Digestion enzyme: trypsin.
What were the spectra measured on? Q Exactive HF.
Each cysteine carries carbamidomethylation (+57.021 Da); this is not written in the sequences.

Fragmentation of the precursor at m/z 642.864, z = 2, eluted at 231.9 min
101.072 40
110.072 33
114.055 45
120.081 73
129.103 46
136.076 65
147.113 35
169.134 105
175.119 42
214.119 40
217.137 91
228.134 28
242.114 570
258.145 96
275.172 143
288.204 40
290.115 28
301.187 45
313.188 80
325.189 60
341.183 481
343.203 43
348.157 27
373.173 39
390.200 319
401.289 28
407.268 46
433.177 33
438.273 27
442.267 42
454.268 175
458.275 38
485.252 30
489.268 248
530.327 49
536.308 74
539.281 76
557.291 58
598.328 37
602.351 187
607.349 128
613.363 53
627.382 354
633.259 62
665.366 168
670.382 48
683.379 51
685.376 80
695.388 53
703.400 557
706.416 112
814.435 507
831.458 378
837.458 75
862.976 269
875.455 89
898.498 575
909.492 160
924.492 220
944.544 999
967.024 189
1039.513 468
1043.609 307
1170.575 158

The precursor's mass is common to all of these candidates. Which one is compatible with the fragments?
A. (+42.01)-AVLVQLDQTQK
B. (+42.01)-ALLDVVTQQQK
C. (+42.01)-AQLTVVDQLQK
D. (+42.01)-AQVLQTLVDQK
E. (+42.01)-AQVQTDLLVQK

D
Match counts for b and y ions: 4 for A, 3 for B, 5 for C, 14 for D and 7 for E.

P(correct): 99%
Annotation: 101.072 -> imm Q | 114.055 -> b1 | 129.103 -> y1-H2O | 147.113 -> y1 | 214.119 -> a2 | 228.134 -> int QV | 242.114 -> b2 | 258.145 -> y2-NH3 | 275.172 -> y2 | 313.188 -> a3 | 341.183 -> b3 | 343.203 -> y6-H2O(2+) | 373.173 -> y3-NH3 | 390.200 -> y3 | 442.267 -> int VLQT | 454.268 -> b4 | 489.268 -> y4 | 602.351 -> y5 | 665.366 -> b6-H2O | 683.379 -> b6 | 703.400 -> y6 | 814.435 -> y7-NH3 | 831.458 -> y7 | 944.544 -> y8 | 1043.609 -> y9